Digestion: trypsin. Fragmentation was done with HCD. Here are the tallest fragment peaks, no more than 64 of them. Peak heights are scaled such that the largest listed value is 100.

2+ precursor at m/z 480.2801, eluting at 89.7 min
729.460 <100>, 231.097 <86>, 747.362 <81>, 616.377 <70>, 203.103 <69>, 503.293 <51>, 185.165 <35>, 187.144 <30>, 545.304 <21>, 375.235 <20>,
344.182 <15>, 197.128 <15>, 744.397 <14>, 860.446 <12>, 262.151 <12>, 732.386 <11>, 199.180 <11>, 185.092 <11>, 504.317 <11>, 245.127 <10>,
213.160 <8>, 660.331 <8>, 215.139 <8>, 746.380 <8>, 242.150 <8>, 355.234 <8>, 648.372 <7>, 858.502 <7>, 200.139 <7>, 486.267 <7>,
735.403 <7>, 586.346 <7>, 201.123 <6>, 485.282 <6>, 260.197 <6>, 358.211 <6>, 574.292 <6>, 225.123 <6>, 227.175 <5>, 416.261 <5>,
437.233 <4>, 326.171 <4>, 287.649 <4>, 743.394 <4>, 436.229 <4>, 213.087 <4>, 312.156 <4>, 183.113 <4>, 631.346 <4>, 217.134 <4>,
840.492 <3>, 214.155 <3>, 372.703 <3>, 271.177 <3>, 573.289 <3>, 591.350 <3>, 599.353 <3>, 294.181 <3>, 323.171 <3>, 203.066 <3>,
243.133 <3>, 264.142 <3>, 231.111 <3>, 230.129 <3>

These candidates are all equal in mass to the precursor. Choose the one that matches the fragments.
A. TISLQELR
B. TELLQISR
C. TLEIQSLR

The answer is TELLQISR, option B.

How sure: 99%
Annotation: y2+ at 262.151; y3+ at 375.235; y4+ at 503.293; y5+ at 616.377; y6+ at 729.460; y7+ at 858.502; b2+ at 231.097; b3+ at 344.182; y2-NH3+ at 245.127; y3-NH3+ at 358.211; y4-H2O+ at 485.282; y4-NH3+ at 486.267; y5-NH3+ at 599.353; y7-H2O+ at 840.492; b2-H2O+ at 213.087; b3-H2O+ at 326.171; a2+ at 203.103; int IS-H2O at 183.113; int LL-CO at 199.180; int IS at 201.123; int LQ-CO at 214.155; int EL-CO at 215.139; int EL-H2O at 225.123; int LL at 227.175; int LQ at 242.150; int EL at 243.133; int LLQ at 355.234